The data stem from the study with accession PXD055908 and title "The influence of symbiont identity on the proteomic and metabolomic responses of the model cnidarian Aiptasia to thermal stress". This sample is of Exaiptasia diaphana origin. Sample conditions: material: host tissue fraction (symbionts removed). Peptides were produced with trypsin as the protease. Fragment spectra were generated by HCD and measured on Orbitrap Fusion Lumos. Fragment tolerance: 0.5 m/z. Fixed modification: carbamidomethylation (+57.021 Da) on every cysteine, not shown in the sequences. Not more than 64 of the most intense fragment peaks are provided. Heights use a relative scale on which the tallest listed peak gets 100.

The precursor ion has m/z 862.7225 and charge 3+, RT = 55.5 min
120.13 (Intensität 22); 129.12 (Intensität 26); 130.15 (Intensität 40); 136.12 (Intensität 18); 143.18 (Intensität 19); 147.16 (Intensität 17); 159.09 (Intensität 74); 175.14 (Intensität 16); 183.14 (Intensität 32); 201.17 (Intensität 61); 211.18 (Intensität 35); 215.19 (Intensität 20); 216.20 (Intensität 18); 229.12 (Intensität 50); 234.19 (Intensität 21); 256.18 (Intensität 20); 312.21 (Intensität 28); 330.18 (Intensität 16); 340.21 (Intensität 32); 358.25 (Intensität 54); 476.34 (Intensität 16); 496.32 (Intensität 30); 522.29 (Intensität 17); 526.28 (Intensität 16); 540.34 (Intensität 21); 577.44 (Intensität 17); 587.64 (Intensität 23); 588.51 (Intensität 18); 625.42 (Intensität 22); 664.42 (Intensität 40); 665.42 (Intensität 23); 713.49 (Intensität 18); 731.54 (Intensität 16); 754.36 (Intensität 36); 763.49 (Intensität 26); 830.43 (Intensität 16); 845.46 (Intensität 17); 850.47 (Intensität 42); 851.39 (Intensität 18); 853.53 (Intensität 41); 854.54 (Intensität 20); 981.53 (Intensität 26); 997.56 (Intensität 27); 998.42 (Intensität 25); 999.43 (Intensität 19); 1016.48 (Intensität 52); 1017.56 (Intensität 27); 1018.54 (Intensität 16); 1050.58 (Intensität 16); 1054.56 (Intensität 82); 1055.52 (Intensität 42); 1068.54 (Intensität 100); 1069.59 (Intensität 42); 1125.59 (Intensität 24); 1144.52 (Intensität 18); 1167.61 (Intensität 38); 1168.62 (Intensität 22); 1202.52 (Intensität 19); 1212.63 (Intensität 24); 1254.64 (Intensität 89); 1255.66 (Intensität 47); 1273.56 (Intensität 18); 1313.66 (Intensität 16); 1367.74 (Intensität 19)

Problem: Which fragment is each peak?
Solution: 147.16 y1 | 476.34 y4 | 577.44 y5 | 664.42 y6 | 763.49 y7 | 850.47 y8 | 997.56 y9 | 1054.56 y10 | 1125.59 y11 | 1212.63 y12 | 1313.66 y13 | 143.18 b2 | 256.18 b3 | 1016.48 b10 | 1202.52 b11 | 1273.56 b12 | 731.54 b14 2+ | 129.12 y1-H2O | 130.15 y1-NH3 | 201.17 y2-NH3 | 330.18 y3-NH3 | 120.13 immonium F | 159.09 immonium W | 665.42 y6 isotope | 851.39 y8 isotope | 1017.56 b10 isotope | 1055.52 y10 isotope

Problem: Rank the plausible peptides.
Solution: AAIFGHDGSCWATSAGFSVSTEEAK
Est. probability: 99%

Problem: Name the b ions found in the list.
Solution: b2, b3, b10, b11, b12 and b14.

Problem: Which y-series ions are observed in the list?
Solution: y1, y4, y5, y6, y7, y8, y9, y10, y11, y12 and y13.

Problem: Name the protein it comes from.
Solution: Profilin (A0A913XQW5), residues 20 to 44.

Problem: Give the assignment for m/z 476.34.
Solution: For m/z 476.34, the assignment is y4: the last 4 residues (EEAK), charge 1+.